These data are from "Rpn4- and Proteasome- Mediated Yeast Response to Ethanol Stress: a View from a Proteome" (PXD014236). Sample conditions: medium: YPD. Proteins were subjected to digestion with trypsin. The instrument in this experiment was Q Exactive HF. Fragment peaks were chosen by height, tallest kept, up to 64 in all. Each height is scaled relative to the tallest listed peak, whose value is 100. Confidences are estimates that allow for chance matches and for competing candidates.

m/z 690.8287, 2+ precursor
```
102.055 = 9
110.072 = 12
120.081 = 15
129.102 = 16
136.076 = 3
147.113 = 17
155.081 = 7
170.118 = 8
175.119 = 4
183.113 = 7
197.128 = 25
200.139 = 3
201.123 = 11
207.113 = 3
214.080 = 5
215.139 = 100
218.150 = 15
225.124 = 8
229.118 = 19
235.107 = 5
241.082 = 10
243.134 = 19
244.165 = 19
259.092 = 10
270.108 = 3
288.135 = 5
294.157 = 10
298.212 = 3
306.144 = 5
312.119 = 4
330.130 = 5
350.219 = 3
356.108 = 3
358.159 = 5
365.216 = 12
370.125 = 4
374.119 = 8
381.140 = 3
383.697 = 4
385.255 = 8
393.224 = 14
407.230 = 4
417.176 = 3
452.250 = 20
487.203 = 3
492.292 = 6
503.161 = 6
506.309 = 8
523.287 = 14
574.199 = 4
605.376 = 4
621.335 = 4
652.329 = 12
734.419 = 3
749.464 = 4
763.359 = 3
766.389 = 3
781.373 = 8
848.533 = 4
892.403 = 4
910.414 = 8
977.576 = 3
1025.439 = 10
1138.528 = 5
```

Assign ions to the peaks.
- 147.113: y1 +K
- 218.150: y2 +A
- 365.216: y3 +F
- 452.250: y4 +S
- 523.287: y5 +A
- 652.329: y6 +E
- 781.373: y7 +E
- 910.414: y8 +E
- 1025.439: y9 +D
- 1138.528: y10 +L
- 243.134: b2 +EI
- 129.102: y1-H2O
- 200.139: y2-H2O
- 201.123: y2-NH3
- 763.359: y7-H2O
- 892.403: y8-H2O
- 225.124: b2-H2O
- 102.055: a1
- 215.139: a2
- 207.113: internal SF-CO
- 229.118: internal LD
- 235.107: internal SF
- 241.082: internal EE-H2O
- 259.092: internal EE
- 288.135: internal ASF-H2O
- 306.144: internal ASF
- 312.119: internal EEA-H2O
- 330.130: internal EEA
- 356.108: internal DEE-H2O
- 358.159: internal LDE
- 374.119: internal DEE
- 487.203: internal LDEE
- 503.161: internal DEEE
- 120.081: F immonium

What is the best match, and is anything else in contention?
EILDEEEASFAK
Confidence: almost certain, 99%

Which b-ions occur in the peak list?
b2.

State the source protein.
Alanine--tRNA ligase, mitochondrial (ALA1, P40825), residues 403 to 414.

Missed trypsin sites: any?
Missed cleavages: none.

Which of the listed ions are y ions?
y1, y2, y3, y4, y5, y6, y7, y8, y9 and y10.